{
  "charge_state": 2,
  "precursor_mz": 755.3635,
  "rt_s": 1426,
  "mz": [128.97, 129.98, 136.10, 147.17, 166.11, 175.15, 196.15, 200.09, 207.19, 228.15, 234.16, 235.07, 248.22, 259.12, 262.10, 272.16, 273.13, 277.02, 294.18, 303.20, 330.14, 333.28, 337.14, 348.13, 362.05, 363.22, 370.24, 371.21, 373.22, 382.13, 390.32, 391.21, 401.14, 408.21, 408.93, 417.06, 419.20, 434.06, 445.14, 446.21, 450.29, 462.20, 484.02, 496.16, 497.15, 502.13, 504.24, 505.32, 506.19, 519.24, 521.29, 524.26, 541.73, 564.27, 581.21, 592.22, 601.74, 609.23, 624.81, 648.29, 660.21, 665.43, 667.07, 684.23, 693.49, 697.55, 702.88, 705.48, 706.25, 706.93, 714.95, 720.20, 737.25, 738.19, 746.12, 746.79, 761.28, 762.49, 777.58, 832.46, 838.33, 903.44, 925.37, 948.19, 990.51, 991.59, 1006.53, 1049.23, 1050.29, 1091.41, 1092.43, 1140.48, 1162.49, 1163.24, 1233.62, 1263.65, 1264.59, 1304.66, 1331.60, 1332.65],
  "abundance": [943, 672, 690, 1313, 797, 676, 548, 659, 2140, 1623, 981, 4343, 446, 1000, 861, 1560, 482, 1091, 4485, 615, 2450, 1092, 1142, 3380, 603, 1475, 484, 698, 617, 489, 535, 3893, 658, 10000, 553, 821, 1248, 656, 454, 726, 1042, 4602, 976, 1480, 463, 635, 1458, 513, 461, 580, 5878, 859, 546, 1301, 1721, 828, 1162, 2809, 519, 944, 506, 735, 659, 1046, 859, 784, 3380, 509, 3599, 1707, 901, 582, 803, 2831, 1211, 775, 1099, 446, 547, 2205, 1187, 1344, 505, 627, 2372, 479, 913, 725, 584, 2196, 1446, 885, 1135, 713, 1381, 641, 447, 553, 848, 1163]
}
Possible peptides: {"EM[+15.9949]AATSAAIETATAR": "99%"}
Chemical formula: C60H104N18O25S
Theoretical neutral mass: 1508.7141 Da
Error: -1.1 ppm
Share of listed intensity explained: 24%
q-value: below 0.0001
Protein match: Huntingtin-interacting protein 1 (HIP1, O00291)
Protein positions: 786-800
Precursor neutral mass: 1508.712 Da
Residues whose order the peaks leave open: E1-M2, T11-T13
Ions assigned: 175.15: y1 +R, 519.24: y5, 648.29: y6 +E, 761.28: y7 +I, 832.46: y8 +A, 903.44: y9 +A, 990.51: y10 +S, 1091.41: y11 +T, 1162.49: y12 +A, 1233.62: y13 +A, 277.02: b2 +EM[+15.9949], 348.13: b3 +A, 419.20: b4 +A, 1264.59: b13, 228.15: y2-H2O, 259.12: b2-H2O, 401.14: b4-H2O, 502.13: b5-H2O, 660.21: b7-H2O, 391.21: a4, 330.14: b3-H2O or y3-NH3, 991.59: y10 13C

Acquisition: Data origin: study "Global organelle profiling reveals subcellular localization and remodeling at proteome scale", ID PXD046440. The study covers Homo sapiens and Human coronavirus OC43. Sample conditions: strain: HEK293; material: cells. Digestion: trypsin. The mass spectrometer used was Orbitrap Fusion Lumos, with HCD as the fragmentation method. Fragment tolerance: 0.5 m/z.